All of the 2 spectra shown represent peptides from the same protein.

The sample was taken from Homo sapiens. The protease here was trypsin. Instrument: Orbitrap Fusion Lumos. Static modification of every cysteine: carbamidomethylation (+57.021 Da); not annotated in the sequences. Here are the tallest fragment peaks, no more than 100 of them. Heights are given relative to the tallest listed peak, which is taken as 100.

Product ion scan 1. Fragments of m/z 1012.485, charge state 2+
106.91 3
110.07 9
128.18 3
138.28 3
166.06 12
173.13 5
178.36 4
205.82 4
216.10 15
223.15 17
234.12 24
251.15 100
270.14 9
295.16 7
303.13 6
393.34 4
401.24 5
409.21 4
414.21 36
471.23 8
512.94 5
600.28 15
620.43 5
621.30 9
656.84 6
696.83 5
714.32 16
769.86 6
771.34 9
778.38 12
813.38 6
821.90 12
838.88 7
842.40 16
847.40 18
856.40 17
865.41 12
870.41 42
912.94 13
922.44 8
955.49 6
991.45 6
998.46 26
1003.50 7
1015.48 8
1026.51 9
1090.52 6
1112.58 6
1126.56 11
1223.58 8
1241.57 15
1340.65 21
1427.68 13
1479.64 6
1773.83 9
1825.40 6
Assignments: 251.15 [b2] | 870.41 [b8] | 414.21 [b3] | 998.46 [b9] | 1340.65 [b12] | 856.40 [b16-H2O++] | 223.15 [a2] | 714.32 [b6] | 1241.57 [b11] | 600.28 [b5] | 216.10 [int SQ] | 912.94 [b17-H2O++] | 1427.68 [b13] | 778.38 [b14++] | 821.90 [b15++] | 865.41 [b16++] | 1126.56 [b10] | 621.30 [b11++] | 110.07 [imm. H] | 771.34 [b7] | 1773.83 [y16] | 1026.51 [y9] | 471.23 [b4] | 1223.58 [b11-H2O] | 1003.50 [precursor-H2O++] | 295.16 [y2] | 813.38 [b15-NH3++] | 769.86 [b14-NH3++] | 303.13 [int SQS]
Matches:
  LHYGENGVQKDVSQSSIY 99%

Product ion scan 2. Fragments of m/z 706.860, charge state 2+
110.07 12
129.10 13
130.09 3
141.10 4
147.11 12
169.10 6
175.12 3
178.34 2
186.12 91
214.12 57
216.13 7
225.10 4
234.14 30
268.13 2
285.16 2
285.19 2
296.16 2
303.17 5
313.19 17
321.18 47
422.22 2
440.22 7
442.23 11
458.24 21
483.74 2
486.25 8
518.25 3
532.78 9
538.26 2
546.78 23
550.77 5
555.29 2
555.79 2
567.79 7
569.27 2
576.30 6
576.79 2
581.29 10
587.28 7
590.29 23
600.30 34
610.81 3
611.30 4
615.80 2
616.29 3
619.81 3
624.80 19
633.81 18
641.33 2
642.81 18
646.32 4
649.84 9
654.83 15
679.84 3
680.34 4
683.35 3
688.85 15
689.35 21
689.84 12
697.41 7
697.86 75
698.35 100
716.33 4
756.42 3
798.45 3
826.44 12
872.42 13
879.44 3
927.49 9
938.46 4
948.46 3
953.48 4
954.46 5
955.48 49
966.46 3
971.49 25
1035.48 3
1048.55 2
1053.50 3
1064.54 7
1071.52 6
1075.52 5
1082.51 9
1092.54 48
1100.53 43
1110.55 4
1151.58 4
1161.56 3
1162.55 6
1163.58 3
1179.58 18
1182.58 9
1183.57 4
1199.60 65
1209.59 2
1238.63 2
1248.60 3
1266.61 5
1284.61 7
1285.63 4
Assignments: 698.35 [precursor-NH3++] | 186.12 [a2] | 697.86 [precursor-H2O++] | 1199.60 [y10] | 214.12 [b2] | 955.48 [b8] | 1092.54 [b9] | 321.18 [y3] | 1100.53 [y9] | 600.30 [y10++] | 234.14 [y2] | 971.49 [y8] | 546.78 [b9++] | 590.29 [b10++] | 458.24 [y4] | 624.80 [b11-H2O++] | 1179.58 [b10] | 633.81 [b11++] | 313.19 [b3] | 872.42 [y7] | 129.10 [y1-H2O] | 147.11 [y1] | 110.07 [imm. H] | 826.44 [b7] | 442.23 [b4] | 581.29 [b10-H2O++] | 1182.58 [y10-NH3] | 649.84 [y11++] | 1082.51 [y9-H2O] | 927.49 [a8] | 486.25 [y8++] | 440.22 [y4-H2O] | 587.28 [y5] | 216.13 [y2-H2O] | 1162.55 [b10-NH3] | 550.77 [y9++] | 954.46 [y8-NH3] | 303.17 [y3-H2O] | 1075.52 [b9-NH3] | 1266.61 [b11] | 716.33 [y6] | 953.48 [y8-H2O] | 225.10 [int HS] | 938.46 [b8-NH3] | 1151.58 [a10] | 798.45 [a7] | 130.09 [y1-NH3] | 1248.60 [b11-H2O] | 1161.56 [b10-H2O] | 538.26 [b9-NH3++] | 296.16 [b3-NH3] | 285.19 [a3] | 569.27 [y5-H2O]
Matches:
  NVVEVREEHSSK 99%

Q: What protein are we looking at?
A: Semenogelin-1 (SEMG1, P04279).

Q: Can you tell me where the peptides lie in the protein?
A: NVVEVREEHSSK (222-233), LHYGENGVQKDVSQSSIY (298-315).

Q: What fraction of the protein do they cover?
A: 30 of 462 amino acid residues (6%).